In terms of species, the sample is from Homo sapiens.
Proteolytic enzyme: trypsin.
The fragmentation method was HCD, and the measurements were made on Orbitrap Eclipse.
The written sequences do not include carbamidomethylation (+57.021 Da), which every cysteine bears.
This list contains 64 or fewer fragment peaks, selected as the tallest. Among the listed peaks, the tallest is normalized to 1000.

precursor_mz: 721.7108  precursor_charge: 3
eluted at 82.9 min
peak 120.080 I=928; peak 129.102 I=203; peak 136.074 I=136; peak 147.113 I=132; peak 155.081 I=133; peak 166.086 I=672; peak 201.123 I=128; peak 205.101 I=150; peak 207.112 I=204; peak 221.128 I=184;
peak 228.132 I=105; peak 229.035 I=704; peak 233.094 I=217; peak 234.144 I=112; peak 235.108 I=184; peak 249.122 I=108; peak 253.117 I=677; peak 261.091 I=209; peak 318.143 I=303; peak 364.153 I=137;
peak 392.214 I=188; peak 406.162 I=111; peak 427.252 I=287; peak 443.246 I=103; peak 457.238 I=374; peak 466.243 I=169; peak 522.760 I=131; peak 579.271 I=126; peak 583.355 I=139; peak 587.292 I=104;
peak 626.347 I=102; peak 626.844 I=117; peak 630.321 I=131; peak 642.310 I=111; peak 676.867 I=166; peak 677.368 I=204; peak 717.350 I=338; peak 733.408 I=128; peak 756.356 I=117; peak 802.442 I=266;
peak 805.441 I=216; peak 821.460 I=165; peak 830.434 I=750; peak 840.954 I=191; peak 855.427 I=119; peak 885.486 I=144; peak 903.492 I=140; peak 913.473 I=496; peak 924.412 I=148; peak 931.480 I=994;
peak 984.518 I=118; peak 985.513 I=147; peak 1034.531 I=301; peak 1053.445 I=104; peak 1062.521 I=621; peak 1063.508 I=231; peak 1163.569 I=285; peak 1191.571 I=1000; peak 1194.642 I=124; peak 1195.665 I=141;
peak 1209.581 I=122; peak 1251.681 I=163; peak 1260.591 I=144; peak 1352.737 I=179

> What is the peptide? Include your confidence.
FSTFAGSITGPLYTHRPPIT
Posterior probability: 99%

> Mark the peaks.
427.252 y(4); 583.355 y(5); 821.460 y(7); 984.518 y(8); 1194.642 y(10); 1251.681 y(11); 626.347 y(11)²⁺; 1352.737 y(12); 676.867 y(12)²⁺; 733.408 y(13)²⁺; 805.441 y(15)²⁺; 840.954 y(16)²⁺; 235.108 b(2); 318.143 b(3)-H2O; 207.112 a(2); 120.080 imm(F); 136.074 imm(Y); 626.844 y(11)²⁺ M+1; 677.368 y(12)²⁺ M+1